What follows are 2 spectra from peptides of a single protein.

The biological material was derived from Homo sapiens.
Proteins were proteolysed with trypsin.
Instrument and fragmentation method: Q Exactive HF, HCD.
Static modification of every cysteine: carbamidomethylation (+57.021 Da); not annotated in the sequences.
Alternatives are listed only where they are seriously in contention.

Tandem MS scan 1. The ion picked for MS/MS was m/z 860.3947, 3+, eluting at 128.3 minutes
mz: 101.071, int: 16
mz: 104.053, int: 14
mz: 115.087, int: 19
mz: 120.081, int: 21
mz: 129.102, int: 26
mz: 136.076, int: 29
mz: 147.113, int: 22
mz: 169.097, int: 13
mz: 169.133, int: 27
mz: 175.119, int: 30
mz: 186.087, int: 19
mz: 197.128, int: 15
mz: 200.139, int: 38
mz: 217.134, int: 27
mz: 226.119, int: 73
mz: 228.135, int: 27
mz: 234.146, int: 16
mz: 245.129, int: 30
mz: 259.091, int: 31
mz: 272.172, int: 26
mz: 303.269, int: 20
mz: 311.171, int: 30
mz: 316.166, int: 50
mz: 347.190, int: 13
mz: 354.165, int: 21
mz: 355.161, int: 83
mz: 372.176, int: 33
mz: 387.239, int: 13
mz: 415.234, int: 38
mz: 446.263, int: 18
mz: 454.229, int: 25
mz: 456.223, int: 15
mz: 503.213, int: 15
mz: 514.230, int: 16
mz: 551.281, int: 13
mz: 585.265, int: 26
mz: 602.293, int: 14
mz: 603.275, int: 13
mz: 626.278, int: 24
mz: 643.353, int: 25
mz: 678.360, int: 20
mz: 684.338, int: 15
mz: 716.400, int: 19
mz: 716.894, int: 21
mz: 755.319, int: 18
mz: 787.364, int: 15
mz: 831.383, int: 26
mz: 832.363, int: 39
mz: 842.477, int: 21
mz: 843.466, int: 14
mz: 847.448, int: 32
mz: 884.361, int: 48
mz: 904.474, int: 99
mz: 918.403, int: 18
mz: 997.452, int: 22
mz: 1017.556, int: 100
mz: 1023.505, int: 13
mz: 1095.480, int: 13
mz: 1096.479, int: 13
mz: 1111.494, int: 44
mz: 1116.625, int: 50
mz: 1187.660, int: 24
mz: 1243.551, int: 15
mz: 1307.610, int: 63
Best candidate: EEIMVQGMPQEPVNIEEGDGYSK
Confidence: 0.99
Peak labels: 101.071 immonium Q; 104.053 immonium M; 129.102 y1-H2O; 136.076 immonium Y; 147.113 y1; 234.146 y2; 259.091 b2; 311.171 int(PVN); 354.165 b3-H2O; 355.161 int(PQE); 372.176 b3; 454.229 y4; 503.213 b4; 551.281 int(PQEPV); 626.278 y6; 755.319 y7; 787.364 b7; 831.383 y15^2+; 884.361 y8; 918.403 b8; 997.452 y9; 1095.480 y20-H2O^2+; 1111.494 y10; 1307.610 y12
Further peaks fit a co-eluting peptide: ESAPFAVIGSNTVVEAK, 2+, precursor 859.95. Ions: 347.190 y3; 446.263 y4; 603.275 b6; 847.448 y8; 904.474 y9; 1017.556 y10; 1116.625 y11; 1187.660 y12

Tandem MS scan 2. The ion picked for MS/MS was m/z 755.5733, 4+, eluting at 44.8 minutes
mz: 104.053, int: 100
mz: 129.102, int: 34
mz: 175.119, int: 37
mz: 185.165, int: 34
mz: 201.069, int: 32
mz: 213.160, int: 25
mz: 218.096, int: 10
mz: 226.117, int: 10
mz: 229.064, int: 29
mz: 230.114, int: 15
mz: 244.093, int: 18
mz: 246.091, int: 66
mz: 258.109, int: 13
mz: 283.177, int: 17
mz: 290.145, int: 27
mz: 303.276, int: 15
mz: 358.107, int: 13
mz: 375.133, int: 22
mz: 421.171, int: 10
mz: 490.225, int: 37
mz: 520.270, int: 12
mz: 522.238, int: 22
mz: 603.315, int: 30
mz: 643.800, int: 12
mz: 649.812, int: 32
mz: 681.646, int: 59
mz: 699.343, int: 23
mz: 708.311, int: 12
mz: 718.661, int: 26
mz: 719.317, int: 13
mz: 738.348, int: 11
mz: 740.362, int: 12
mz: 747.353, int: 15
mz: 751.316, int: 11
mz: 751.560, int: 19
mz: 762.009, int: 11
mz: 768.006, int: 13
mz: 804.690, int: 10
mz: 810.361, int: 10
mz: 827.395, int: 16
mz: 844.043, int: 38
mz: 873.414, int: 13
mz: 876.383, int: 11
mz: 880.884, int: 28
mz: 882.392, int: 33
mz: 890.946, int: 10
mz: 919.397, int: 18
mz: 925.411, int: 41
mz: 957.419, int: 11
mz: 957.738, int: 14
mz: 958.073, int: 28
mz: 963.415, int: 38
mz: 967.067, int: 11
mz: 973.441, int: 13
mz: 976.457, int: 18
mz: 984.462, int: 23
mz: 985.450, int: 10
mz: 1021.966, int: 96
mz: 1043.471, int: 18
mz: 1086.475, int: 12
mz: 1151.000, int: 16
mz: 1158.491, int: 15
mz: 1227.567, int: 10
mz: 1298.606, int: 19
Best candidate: MNEDTQEEPGKSEEEKDSESHLAEDR
Confidence: 0.99
Peak labels: 104.053 immonium M; 175.119 y1; 218.096 a2; 229.064 b2-NH3; 230.114 int(TQ); 244.093 int(NE); 246.091 b2; 258.109 int(QE); 283.177 int(PGK); 290.145 y2; 358.107 b3-NH3; 375.133 b3; 490.225 y4; 522.238 y9^2+; 603.315 y5; 643.800 y11^2+; 681.646 y18^3+; 708.311 y12^2+; 740.362 y6; 751.316 prec-NH3^4+; 810.361 y21^3+; 827.395 y7; 844.043 y22^3+; 880.884 y15^2+; 882.392 y23^3+; 925.411 y24^3+; 963.415 y25^3+; 973.441 y17^2+; 1021.966 y18^2+; 1043.471 y9; 1086.475 y19^2+; 1151.000 y20^2+; 1158.491 y10

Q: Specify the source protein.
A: Ankyrin-2 (ANK2, Q01484).